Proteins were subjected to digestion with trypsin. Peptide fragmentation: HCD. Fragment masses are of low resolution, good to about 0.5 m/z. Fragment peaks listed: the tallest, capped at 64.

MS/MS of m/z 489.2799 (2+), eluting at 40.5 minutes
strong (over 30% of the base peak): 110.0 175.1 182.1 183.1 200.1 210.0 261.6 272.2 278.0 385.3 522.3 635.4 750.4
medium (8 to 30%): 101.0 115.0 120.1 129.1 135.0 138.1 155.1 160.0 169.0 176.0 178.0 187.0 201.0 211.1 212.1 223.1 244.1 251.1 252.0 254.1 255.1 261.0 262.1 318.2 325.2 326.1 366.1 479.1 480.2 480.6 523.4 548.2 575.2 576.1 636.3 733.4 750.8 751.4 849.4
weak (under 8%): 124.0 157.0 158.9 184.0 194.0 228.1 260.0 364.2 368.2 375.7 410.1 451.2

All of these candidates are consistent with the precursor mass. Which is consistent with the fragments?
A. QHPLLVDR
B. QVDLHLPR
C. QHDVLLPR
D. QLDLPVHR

B, that is, QVDLHLPR. Matched b and y ions by option: 3 for A, 11 for B, 5 for C and 4 for D.

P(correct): 99%
Interpreted peaks:
- 750.4: y6+
- 272.2: y2+
- 210.0: b2-H2O+
- 522.3: y4+
- 110.0: Imm-H
- 385.3: y3+
- 635.4: y5+
- 175.1: y1+
- 200.1: a2+
- 261.6: y4++
- 255.1: y2-NH3+
- 325.2: b3-H2O+
- 480.2: parent-H2O++
- 523.4: y4+ 13C
- 101.0: a1+
- 849.4: y7+
- 733.4: y6-NH3+
- 636.3: y5+ 13C
- 575.2: b5-H2O+
- 318.2: y5++
- 254.1: y2-H2O+
- 368.2: y3-NH3+
- 228.1: b2+
- 157.0: y1-H2O+
- 375.7: y6++